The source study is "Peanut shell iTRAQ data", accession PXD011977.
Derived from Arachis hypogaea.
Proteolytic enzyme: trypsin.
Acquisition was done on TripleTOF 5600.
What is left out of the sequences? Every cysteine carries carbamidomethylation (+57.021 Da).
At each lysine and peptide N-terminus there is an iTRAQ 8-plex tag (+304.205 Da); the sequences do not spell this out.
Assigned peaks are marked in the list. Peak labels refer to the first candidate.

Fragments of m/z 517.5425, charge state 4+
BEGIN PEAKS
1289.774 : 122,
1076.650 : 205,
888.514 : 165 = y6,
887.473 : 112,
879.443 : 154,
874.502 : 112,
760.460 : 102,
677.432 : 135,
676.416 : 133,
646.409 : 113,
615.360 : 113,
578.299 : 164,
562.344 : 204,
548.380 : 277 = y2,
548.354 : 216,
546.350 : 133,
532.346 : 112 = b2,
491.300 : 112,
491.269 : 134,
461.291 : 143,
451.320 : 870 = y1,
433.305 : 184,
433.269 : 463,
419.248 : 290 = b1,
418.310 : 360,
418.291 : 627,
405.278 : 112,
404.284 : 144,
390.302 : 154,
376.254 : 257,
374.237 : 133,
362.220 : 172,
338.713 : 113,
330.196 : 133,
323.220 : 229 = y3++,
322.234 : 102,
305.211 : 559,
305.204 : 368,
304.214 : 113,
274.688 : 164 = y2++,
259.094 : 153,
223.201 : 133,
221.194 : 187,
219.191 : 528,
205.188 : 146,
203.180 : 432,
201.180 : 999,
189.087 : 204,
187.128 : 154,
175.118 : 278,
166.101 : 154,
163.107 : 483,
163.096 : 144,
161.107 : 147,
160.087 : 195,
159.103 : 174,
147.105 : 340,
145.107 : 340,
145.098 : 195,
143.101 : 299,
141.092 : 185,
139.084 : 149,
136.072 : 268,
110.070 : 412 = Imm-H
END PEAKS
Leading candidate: NLAPHREGGGEPPK
Confidence in the match: 0.90
Other contenders: nothing close
Calculated monoisotopic mass: 2066.1482 Da | Mass error: -3.6 ppm | Protein match: Superoxide dismutase (Ahy_A10g048729, A0A445B5S3) | Protein positions: 115-128 | Protein's organism: Arachis hypogaea | Observed mass: 2066.141 Da